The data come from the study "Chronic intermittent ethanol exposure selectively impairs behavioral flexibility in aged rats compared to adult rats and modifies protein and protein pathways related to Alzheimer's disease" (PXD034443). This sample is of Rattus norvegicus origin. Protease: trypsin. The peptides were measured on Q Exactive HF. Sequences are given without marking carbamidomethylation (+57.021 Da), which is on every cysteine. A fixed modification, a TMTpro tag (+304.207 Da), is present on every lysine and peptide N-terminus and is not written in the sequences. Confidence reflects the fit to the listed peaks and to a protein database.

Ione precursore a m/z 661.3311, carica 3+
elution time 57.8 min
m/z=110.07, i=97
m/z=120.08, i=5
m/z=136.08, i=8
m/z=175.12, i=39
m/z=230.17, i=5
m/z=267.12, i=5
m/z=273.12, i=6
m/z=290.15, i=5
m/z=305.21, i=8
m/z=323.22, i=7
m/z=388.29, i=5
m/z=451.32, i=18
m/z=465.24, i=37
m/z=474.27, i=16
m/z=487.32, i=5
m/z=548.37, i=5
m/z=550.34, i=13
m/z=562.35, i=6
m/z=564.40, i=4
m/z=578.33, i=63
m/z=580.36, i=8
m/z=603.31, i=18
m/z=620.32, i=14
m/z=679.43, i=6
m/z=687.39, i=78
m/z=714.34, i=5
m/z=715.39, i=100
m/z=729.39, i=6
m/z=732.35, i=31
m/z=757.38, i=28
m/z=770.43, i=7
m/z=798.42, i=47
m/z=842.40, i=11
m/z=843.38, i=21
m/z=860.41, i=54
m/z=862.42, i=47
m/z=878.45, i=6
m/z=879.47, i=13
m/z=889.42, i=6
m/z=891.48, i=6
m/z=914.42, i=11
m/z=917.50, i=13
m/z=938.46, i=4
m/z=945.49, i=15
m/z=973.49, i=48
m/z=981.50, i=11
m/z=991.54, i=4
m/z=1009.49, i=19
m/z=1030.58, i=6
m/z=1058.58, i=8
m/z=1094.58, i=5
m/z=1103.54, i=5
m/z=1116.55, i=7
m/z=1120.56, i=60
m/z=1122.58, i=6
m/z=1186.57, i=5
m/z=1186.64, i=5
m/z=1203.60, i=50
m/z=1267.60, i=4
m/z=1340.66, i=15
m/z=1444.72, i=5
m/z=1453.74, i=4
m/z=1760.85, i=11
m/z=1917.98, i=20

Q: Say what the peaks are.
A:
  175.12 y1
  290.15 y2
  474.27 y4
  603.31 y5
  732.35 y6
  860.41 y7
  973.49 y8
  1120.56 y9
  1267.60 y10
  465.24 b1
  578.33 b2
  715.39 b3
  862.42 b4
  1009.49 b5
  1122.58 b6
  273.12 y2-NH3
  714.34 y6-H2O
  842.40 y7-H2O
  843.38 y7-NH3
  1103.54 y9-NH3
  1203.60 y10-CH4SO
  1340.66 y11-CH4SO
  1453.74 y12-CH4SO
  798.42 b4-CH4SO
  945.49 b5-CH4SO
  1058.58 b6-CH4SO
  1186.64 b7-CH4SO
  1444.72 b9-CH4SO
  550.34 a2
  687.39 a3
  981.50 a5
  1094.58 a6
  110.07 imm(H)
  120.08 imm(F)
  305.21 whole tag

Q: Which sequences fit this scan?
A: CLHM(ox)FLQEEAIDR (99%)

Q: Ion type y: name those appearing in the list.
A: y1, y2, y4, y5, y6, y7, y8, y9 and y10.

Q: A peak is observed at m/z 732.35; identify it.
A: m/z 732.35, ion y6, the last 6 residues (EEAIDR), charge 1+.